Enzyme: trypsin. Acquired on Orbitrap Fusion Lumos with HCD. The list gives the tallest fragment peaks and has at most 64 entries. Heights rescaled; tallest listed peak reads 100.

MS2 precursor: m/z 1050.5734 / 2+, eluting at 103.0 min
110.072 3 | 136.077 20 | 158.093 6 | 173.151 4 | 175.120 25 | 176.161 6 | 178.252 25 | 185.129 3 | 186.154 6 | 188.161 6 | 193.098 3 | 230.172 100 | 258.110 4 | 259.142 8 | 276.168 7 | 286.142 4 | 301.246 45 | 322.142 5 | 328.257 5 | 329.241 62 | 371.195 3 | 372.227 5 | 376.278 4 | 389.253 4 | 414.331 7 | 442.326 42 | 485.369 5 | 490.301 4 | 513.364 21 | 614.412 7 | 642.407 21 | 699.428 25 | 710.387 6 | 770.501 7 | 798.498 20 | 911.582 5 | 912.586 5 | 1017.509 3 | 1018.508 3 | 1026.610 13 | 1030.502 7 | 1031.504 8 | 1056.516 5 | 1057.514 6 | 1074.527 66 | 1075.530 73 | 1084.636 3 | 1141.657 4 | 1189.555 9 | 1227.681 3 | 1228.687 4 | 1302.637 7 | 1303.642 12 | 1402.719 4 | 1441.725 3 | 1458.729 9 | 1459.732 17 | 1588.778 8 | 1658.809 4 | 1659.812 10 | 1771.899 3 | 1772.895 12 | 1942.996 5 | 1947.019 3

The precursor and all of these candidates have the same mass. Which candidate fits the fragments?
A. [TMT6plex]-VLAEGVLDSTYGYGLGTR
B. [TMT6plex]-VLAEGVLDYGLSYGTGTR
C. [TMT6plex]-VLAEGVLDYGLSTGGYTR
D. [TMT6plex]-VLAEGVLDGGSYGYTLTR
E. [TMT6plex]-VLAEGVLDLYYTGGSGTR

Candidate D. Totals of matched b and y ions: 16 for A, 16 for B, 16 for C, 21 for D and 16 for E.

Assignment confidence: near certain, 99%
Peak annotations:
| m/z | ion |
|---|---|
| 136.077 | immonium Y |
| 158.093 | y1-NH3 |
| 175.120 | y1 |
| 185.129 | int. LA |
| 230.172 | whole tag |
| 258.110 | int. AEG |
| 259.142 | y2-NH3 |
| 276.168 | y2 |
| 286.142 | int. EGV |
| 301.246 | a1 |
| 322.142 | int. GYT |
| 329.241 | b1 |
| 371.195 | int. LAEG |
| 372.227 | y3-NH3 |
| 389.253 | y3 |
| 414.331 | a2 |
| 442.326 | b2 |
| 485.369 | a3 |
| 490.301 | y4 |
| 513.364 | b3 |
| 614.412 | a4 |
| 642.407 | b4 |
| 699.428 | b5 |
| 710.387 | y6 |
| 770.501 | a6 |
| 798.498 | b6 |
| 911.582 | b7 |
| 912.586 | b7 13C |
| 1017.509 | y9 |
| 1018.508 | y9 13C |
| 1026.610 | b8 |
| 1056.516 | y10-H2O |
| 1074.527 | y10 |
| 1075.530 | y10 13C |
| 1189.555 | y11 |
| 1227.681 | b11 |
| 1228.687 | b11 13C |
| 1302.637 | y12 |
| 1458.729 | y14 |
| 1459.732 | y14 13C |
| 1658.809 | y16 |
| 1771.899 | y17 |